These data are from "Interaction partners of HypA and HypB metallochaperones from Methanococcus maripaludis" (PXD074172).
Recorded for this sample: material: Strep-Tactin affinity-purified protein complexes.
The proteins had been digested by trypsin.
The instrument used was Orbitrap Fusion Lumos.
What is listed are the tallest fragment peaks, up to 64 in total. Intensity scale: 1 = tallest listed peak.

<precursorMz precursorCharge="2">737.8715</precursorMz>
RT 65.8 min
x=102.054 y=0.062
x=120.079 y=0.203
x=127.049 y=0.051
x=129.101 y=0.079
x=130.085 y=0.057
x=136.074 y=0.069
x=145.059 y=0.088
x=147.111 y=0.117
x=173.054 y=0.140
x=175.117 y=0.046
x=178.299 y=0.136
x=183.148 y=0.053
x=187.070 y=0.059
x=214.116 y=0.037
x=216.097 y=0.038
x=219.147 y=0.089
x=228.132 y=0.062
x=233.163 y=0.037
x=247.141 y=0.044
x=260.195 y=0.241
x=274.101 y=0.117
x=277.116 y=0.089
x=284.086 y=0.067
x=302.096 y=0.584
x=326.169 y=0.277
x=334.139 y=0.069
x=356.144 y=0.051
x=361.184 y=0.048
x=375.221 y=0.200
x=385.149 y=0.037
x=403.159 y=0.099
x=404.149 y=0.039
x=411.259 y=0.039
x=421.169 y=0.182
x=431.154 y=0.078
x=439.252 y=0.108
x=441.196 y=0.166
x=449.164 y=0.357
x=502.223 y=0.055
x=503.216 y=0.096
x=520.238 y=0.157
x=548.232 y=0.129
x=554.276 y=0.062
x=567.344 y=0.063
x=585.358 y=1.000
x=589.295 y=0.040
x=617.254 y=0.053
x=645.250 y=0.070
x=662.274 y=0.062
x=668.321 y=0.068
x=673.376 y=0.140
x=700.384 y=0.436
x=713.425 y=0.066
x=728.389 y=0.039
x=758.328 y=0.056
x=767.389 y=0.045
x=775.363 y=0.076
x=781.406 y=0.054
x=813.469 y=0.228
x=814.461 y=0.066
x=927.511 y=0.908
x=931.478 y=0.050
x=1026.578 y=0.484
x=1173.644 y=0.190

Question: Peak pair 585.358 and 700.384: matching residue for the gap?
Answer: The spacing comes out at 115.026. That corresponds to aspartate (D), residue mass 115.027.

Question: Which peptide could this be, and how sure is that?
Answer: N(deam)GEFVNIDPIDLK
Est. probability: 0.99

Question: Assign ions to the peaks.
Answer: [(102.054, "Imm-E"), (120.079, "Imm-F"), (129.101, "y1-H2O"), (130.085, "y1-NH3"), (145.059, "a2"), (147.111, "y1"), (173.054, "b2"), (187.070, "GE internal"), (214.116, "VN internal"), (219.147, "FV-CO internal"), (228.132, "NI internal"), (247.141, "FV internal"), (260.195, "y2"), (274.101, "a3"), (277.116, "EF internal"), (284.086, "b3-H2O"), (302.096, "b3"), (326.169, "IDP internal"), (334.139, "GEF internal"), (361.184, "FVN internal"), (375.221, "y3"), (421.169, "a4"), (431.154, "b4-H2O"), (439.252, "IDPI internal"), (441.196, "DPID internal"), (449.164, "b4"), (520.238, "a5"), (548.232, "b5"), (567.344, "y5-H2O"), (585.358, "y5"), (645.250, "b6-NH3"), (662.274, "b6"), (700.384, "y6"), (758.328, "b7-NH3"), (775.363, "b7"), (813.469, "y7"), (927.511, "y8"), (1026.578, "y9"), (1173.644, "y10")]

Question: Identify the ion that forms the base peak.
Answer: For m/z 585.358, the assignment is y5: the last 5 residues (PIDLK), charge 1+.

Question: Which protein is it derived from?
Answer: Archaeal Rqc2 homolog aRqcH (rqcH, A0A8T4H058), residues 254 to 266.

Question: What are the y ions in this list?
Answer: y1, y2, y3, y5, y6, y7, y8, y9 and y10.

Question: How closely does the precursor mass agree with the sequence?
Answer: The error is -4.5 ppm, given a calculated m/z of 737.8748.